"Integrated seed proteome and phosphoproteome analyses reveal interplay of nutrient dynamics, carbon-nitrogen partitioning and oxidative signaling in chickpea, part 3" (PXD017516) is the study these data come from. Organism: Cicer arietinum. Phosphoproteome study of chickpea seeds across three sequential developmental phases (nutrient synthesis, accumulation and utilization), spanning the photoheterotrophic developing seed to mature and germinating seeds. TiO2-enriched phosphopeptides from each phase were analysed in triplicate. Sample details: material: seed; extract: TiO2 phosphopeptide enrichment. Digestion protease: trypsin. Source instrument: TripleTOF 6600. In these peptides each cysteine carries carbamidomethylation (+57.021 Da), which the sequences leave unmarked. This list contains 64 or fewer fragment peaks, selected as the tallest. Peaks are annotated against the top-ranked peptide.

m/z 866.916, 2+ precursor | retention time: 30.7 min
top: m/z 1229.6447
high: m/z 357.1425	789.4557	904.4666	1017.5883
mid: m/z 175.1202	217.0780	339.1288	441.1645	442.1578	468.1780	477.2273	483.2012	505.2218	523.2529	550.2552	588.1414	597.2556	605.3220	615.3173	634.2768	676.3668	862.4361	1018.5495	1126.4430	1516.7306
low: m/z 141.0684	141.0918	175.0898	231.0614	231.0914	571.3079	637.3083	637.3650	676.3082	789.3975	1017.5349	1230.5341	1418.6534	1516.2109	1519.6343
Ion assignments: 175.1202 [y1+ +R] | 605.3220 [y5+] | 676.3668 [y6+ +A] | 789.4557 [y7+ +L] | 904.4666 [y8+ +D] | 1017.5349 [y9+ +I] | 1229.6447 [y11+ +PD] | 615.3173 [y11++] | 1516.7306 [y14+ +GTE] | 217.0780 [b2+ +ES] | 357.1425 [b4-H2O+]
Top candidate: ESGTEPDIDLATITDR
Conf.: 0.90
Modified residues: none
Monoisotopic mass: 1731.8163 Da
Bond coverage: 8 of 15
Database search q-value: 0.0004
Species: Cicer arietinum
Precursor neutral mass: 1731.817 Da